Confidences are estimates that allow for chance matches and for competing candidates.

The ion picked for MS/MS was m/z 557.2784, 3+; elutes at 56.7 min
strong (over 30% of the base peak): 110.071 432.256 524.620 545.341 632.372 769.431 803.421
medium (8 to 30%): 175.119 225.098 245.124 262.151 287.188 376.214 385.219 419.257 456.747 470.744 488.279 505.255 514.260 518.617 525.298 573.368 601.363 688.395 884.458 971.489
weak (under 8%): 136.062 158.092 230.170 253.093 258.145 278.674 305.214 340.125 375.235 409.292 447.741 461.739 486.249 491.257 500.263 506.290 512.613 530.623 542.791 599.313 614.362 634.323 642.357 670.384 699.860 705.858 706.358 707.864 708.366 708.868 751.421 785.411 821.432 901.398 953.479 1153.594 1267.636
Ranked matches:
1. (tmtpro)-NS(ph)LSDHSLGISR - 0.98
Calculated monoisotopic mass: 1668.8157 Da; Precursor mass error: -1.4 ppm; Share of listed intensity explained: 75%; Backbone bonds with an ion: 11 of 11; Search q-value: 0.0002; Protein match: DNA-binding protein inhibitor ID-2 (Id2, P41136); Location: 13-24; Residues whose order the peaks leave open: none
Assignments:
632.37  y6
803.42  b5-98
524.62  p-98^3
110.07  imm(H)
545.34  y5
432.26  y4
769.43  y7
488.28  b2-98
971.49  y9
175.12  y1
470.74  b6-98^2
385.22  y7^2
514.26  b7-98^2
419.26  b1
601.36  b3-98
245.12  y2-17
884.46  y8
376.21  y7-18^2
225.10  internal HS
688.40  b4-98
262.15  y2
614.36  y6-18
258.15  internal SLG
953.48  y9-18
305.21  tag ion
1153.59  y11-98
253.09  internal DH
486.25  y9^2
599.31  b9-98^2
751.42  y7-18
158.09  y1-17
375.24  y3
901.40  b5
340.13  internal SDH
542.79  y10^2

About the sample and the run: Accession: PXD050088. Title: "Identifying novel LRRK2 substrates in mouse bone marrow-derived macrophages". Taxon: Mus musculus. Sample conditions: material: bone marrow-derived macrophages. Digest: trypsin. For these measurements the instrument was Orbitrap Eclipse and fragmentation was done by HCD.